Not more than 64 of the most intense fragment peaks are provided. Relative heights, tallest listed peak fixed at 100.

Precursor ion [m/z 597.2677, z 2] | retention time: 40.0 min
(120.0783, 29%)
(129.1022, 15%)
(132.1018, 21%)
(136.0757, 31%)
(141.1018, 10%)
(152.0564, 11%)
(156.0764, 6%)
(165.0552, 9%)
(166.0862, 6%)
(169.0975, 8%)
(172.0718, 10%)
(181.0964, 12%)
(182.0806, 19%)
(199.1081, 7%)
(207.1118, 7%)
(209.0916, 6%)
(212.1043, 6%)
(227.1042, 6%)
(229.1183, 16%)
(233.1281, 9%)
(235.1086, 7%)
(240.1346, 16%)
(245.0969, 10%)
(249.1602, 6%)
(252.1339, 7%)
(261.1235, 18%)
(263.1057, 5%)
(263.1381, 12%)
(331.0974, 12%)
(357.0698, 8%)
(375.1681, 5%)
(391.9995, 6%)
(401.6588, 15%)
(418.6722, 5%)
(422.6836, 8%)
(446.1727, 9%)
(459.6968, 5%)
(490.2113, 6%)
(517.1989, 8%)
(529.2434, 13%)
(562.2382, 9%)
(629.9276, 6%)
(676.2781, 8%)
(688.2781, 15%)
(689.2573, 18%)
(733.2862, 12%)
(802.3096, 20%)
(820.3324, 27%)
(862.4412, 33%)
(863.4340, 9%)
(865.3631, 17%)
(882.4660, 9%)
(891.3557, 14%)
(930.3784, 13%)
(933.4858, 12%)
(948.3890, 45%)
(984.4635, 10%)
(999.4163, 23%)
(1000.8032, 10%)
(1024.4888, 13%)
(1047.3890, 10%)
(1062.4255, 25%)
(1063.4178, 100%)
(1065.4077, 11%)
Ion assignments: 132.10 is y1; 136.08 is imm. Y; 229.12 is y2-NH3; 233.13 is a2; 261.12 is b2; 375.17 is b3; 446.17 is internal-PGM[Oxidation]GS; 529.24 is b5; 676.28 is b6; 733.29 is b7; 802.31 is b8-H2O; 820.33 is b8; 891.36 is b9; 930.38 is b10-H2O; 948.39 is b10; 1062.43 is b11
Best match: YPNPGM[Oxidation]GSAGNL - probable, 95%
Mods: oxidation on M6
Chemical formula: C50H76N14O18S
Mass error: +2.2 ppm
Share of listed intensity explained: 32%
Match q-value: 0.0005
Organism: Homo sapiens
Neutral mass: 1192.521 Da

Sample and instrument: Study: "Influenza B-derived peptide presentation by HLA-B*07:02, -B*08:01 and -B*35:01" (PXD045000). The sample originates from Homo sapiens. Conditions of this sample: strain: C1R.B*35:01; material: B-lymphoblastoid cells; genotype: transfected with HLA-B*35:01; treatment: uninfected; extract: HLA class I peptides immunopurified with W6/32 antibody; fraction: pool 4. Take into account that no protease digestion was applied to these peptides. Run on Q Exactive.